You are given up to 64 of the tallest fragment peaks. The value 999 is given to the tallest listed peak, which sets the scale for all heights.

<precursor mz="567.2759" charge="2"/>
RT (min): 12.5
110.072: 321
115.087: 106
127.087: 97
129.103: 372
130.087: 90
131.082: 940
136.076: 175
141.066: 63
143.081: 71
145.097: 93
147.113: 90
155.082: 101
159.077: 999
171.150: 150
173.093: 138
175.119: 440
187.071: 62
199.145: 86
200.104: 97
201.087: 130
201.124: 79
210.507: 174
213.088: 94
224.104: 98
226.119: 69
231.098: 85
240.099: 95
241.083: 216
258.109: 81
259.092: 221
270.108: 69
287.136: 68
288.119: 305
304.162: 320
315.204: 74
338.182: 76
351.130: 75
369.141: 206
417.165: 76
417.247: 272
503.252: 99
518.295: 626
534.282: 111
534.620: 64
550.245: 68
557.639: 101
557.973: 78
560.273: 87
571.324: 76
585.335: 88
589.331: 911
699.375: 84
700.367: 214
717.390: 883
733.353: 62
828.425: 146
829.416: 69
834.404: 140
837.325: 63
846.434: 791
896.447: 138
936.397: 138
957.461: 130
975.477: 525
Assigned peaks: 159.077 = b2 | 131.082 = a2 | 589.331 = y5 | 717.390 = y6 | 846.434 = y7 | 518.295 = y4 | 975.477 = y8 | 175.119 = y1 | 304.162 = y2 | 288.119 = b3 | 417.247 = y3 | 259.092 = internal EE | 241.083 = internal EE-H2O | 700.367 = y6-NH3 | 828.425 = y7-H2O | 173.093 = internal AT | 957.461 = y8-H2O | 201.087 = internal AE | 155.082 = internal AT-H2O | 200.104 = internal QA | 240.099 = internal EQ-H2O | 145.097 = internal AT-CO | 231.098 = internal EE-CO | 699.375 = y6-H2O | 258.109 = internal EQ | 417.165 = b4 | 571.324 = y5-H2O | 270.108 = b3-H2O | 287.136 = y2-NH3 | 141.066 = b2-H2O
Sequence: SAEEQATIER [secure]
Modifications: none | Share of listed intensity explained: 70% | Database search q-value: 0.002 | Protein match: Small ribosomal subunit protein uS7m (MRPS7, Q9Y2R9) | Residues: 130-139 | Protein's organism: Homo sapiens | Precursor neutral mass: 1132.537 Da | Order not shown by the fragments: S1-A2

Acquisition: Sample organism: Homo sapiens. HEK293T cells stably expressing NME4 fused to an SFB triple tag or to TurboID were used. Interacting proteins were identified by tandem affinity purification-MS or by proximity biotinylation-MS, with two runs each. The sample: strain: HEK293T; material: cells; treatment: bait: NME4. The peptides result from digestion with trypsin. Spectra from Q Exactive HF, fragmentation method HCD.